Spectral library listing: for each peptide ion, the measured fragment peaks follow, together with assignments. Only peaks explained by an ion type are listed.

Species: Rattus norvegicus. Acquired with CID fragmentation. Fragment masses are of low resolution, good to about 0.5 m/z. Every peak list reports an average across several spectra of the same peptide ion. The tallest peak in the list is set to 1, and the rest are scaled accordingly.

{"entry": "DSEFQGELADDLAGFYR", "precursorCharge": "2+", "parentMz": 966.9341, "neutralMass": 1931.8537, "mz_array": [1455.60,1454.70,1448.50,1327.60,1326.60,1321.40,1320.40,1269.50,1207.40,1141.50,1140.50,1093.30,1092.30,1028.50,1027.40,957.50,956.40,939.40,909.50,907.30,906.30,889.40,888.30,842.40,841.40,794.30,793.30,775.30,726.40,614.40,613.30,607.30,543.30,542.30,485.30,338.20], "intensity_array": [0.097,0.117,0.110,0.370,0.554,0.156,0.268,0.102,0.123,0.364,0.605,0.100,0.188,0.392,0.823,0.236,0.682,0.094,0.089,0.169,0.378,0.098,0.183,0.140,0.318,0.091,0.216,0.134,0.257,0.158,0.501,0.090,0.247,1.000,0.155,0.347], "ann": ["y13+i","y13","b14","y12+i","y12","b12+i","b12","y11","b11","y10+i","y10","b10+i","b10","y9+i","y9","y8+i","y8","y8-17","y16(2+)","b8+i","b8","b8-18+i","b8-18","y7+i","y7","b7+i","b7","b7-18","y6","y5+i","y5","b5","y4+i","y4","y3","y2"]}
Confidence in the match: 99%